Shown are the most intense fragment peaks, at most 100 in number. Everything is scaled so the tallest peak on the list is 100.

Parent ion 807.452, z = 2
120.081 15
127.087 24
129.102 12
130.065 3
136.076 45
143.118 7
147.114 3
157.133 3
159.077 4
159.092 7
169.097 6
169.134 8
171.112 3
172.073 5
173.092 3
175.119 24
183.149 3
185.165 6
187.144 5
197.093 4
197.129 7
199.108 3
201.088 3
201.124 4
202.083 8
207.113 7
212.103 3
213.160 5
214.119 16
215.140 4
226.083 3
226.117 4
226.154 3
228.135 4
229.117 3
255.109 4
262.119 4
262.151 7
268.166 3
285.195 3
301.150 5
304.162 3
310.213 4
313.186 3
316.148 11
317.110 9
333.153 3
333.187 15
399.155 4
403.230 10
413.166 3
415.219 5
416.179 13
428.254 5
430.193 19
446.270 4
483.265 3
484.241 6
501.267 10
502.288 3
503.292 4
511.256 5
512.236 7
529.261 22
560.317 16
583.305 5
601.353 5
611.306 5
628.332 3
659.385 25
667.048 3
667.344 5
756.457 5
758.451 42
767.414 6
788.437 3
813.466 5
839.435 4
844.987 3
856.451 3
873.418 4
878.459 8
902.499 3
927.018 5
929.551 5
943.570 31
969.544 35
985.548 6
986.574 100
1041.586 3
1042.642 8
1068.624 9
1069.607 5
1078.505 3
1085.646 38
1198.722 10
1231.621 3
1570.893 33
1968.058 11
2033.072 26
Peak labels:
175.119 y1 +R
262.151 y2 +S
333.187 y3 +A
446.270 y4 +I
560.317 y5 +N
659.385 y6 +V
758.451 y7 +V
929.551 y8 +K(+43.01)
986.574 y9 +G
1085.646 y10 +V
1198.722 y11 +L
214.119 b2 +VN
301.150 b3 +S
416.179 b4 +D
529.261 b5 +L
628.332 b6 +V
856.451 b8 +GK(+43.01)
969.544 y9-NH3
1068.624 y10-NH3
197.093 b2-NH3
399.155 b4-NH3
512.236 b5-NH3
611.306 b6-NH3
667.344 b7-H2O
501.267 a5
159.077 int(AS)
185.165 int(LV-CO)
201.124 int(DL-CO)
202.083 int(NS)
213.160 int(LV)
228.135 int(NI)
229.117 int(DL)
313.186 int(VVN)
316.148 int(SDL)
317.110 int(NSD)
415.219 int(SDLV)
430.193 int(NSDL)
Proposed peptide: VNSDLVGK(+43.01)VVNIASR
Posterior probability: 90%
Mods: carbamylation on K8; Matched intensity: 54%; Bonds covered: 13 of 14; Protein's organism: Pseudomonas aeruginosa; Order not shown by the fragments: V1-N2

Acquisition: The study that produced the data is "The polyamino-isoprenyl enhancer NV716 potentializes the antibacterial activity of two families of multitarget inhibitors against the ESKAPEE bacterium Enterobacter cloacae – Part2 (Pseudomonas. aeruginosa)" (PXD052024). Sample source (organism): Pseudomonas aeruginosa BWHPSA046. The sample: strain: PAO1; material: total cell lysate; extract: streptavidin enrichment of desthiobiotin-clicked proteins. The sample was digested using trypsin. Acquired on Q Exactive Plus. Peaks come from MaxQuant's processed lists, in which most multiply charged fragments are given as 1+.